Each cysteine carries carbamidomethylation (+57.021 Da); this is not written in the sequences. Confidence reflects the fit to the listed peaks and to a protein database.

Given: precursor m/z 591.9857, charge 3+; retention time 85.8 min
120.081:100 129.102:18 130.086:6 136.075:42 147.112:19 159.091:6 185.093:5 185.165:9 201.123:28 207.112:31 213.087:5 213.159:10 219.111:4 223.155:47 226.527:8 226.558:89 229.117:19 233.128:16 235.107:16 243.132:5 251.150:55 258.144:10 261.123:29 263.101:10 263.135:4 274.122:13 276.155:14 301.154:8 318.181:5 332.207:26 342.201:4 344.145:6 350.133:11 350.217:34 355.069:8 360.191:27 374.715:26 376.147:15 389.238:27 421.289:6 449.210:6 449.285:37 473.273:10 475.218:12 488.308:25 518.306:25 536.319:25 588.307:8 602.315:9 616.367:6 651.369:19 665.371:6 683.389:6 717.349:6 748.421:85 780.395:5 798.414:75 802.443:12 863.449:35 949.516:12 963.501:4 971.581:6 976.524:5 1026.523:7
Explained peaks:
y1 +K: 147.112
y2 +E: 276.155
y3 +L: 389.238
y4 +V: 488.308
y5 +Y: 651.369
y6 +P: 748.421
y6^2+: 374.715
y7 +D: 863.449
y8 +I: 976.524
b2 +HI: 251.150
b3 +V: 350.217
b4 +V: 449.285
b5 +S: 536.319
b6 +F: 683.389
b6^2+: 342.201
b7 +D: 798.414
b9 +ID: 1026.523
y1-H2O: 129.102
y1-NH3: 130.086
y2-H2O: 258.144
b3-H2O: 332.207
b5-H2O: 518.306
b6-H2O: 665.371
b7-H2O: 780.395
a2: 223.155
a4: 421.289
int(DP-CO): 185.093
int(IV-CO): 185.165
int(DI-CO): 201.123
int(SF-CO): 207.112
int(DP): 213.087
int(IV): 213.159
int(DI): 229.117
int(PY-CO): 233.128
int(SF): 235.107
int(LE): 243.132
int(PY): 261.123
int(FD): 263.101
int(DID): 344.145
int(SFD): 350.133
int(PYV): 360.191
int(DPY): 376.147
int(PYVL): 473.273
int(DPYV): 475.218
int(PYVLE): 602.315
immonium F: 120.081
immonium Y: 136.075
Top hit: HIVVSFDIDPYVLEK
Posterior probability: 99%
Modifications: none; Elemental formula: C84H128N18O24; Calculated mass: 1772.9349 Da; Precursor error: +0.2 ppm; Explained intensity: 84%; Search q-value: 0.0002; Protein match: 3-methyl-2-oxobutanoate dehydrogenase subunit VorB (CBS1_01015, A0ABX5QPV0); Order not shown by the fragments: H1-I2

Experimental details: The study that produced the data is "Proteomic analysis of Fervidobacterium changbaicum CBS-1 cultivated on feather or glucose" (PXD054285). Source organism: Fervidobacterium changbaicum. Bead-beating protein extraction, short SDS-PAGE migration, single band excision, cysteine alkylation, trypsin digestion; Exploris 480 data-dependent acquisition, label-free spectral counting. Conditions of this sample: strain: CBS-1; genome: CP026721. The proteins underwent trypsin digestion. Instrument of acquisition: Orbitrap Exploris 480.